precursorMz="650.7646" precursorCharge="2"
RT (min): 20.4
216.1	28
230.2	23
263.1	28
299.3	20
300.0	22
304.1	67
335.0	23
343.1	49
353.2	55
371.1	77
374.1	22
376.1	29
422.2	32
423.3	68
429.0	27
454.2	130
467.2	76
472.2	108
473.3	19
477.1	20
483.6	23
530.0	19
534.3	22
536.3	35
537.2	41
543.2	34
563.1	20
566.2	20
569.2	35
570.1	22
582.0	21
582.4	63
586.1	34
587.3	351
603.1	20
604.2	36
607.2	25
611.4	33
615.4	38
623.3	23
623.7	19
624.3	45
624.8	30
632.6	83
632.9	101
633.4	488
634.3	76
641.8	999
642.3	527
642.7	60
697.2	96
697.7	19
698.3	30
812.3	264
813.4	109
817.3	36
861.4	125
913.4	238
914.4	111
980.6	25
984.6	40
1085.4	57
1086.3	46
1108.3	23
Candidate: QSTATDDDYER 0.99
Chemical formula: C51H77N15O25
Precursor error: -5.3 ppm
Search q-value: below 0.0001
Protein match: Aminopeptidase N (AB1Y20_007280, A0AB34IX24)
Protein's organism: Prymnesium parvum
Neutral mass: 1299.515 Da
Annotated peaks:
216.1: b2+
304.1: y2+
371.1: b4-NH3+
467.2: y3+
472.2: b5-NH3+
473.3: b5-NH3+ M+1
543.2: y9++
582.4: y4+
604.2: b6+
641.8: parent-H2O++
697.2: y5+
812.3: y6+
813.4: y6+ M+1
817.3: b8-NH3+
913.4: y7+
914.4: y7+ M+1
1085.4: y9+
1086.3: y9+ M+1
1108.3: b10-H2O+

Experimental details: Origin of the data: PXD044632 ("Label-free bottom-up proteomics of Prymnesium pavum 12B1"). Source species: Prymnesium parvum. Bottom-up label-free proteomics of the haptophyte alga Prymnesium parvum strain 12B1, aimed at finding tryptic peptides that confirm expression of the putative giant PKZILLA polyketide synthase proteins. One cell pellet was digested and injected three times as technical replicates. The sample: strain: 12B1; material: lyophilized cell pellet; extract: tryptic peptides (urea/SDS lysate). The digestion used trypsin. Note that the data were acquired on Orbitrap Fusion with CID fragmentation. Expect fragment mass errors of up to 0.5 m/z.